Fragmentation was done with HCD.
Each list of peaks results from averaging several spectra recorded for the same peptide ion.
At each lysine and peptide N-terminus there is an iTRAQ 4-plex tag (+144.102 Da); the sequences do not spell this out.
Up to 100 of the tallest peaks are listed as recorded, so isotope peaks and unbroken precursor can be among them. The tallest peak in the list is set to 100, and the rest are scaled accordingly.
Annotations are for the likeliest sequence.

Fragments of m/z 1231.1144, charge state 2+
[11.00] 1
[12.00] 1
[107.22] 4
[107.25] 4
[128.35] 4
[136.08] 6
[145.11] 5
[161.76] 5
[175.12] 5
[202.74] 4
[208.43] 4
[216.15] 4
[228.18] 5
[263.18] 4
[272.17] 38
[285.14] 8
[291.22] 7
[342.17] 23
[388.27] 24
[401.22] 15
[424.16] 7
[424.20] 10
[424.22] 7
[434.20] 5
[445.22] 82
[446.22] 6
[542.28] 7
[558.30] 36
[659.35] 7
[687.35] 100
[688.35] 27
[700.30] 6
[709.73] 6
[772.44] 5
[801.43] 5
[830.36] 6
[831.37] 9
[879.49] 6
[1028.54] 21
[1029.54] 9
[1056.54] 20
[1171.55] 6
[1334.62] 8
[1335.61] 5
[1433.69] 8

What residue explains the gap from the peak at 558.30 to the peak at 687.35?
The match is glutamate (E): gap 129.05, residue mass 129.04.

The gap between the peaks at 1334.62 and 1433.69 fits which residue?
A difference of 99.07 is observed; it matches valine (V), residue mass 99.07.

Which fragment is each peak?
y1+ (175.12); y2+ (272.17); y3+ (401.22); y7+ (830.36); y9+ (1056.54); y10+ (1171.55); y11+ (1334.62); y12+ (1433.69); b1+ (216.15); b3+ (445.22); b4+ (558.30); b5+ (687.35); b8+ (1028.54); a5+ (659.35); immonium Y (136.08); intact tag (145.11); b3+ isotope (446.22); b5+ isotope (688.35); b8+ isotope (1029.54); y11+ isotope (1335.61)

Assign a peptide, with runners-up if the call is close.
ANDLEILDVYDLINAEDEPR
P(correct): 0.99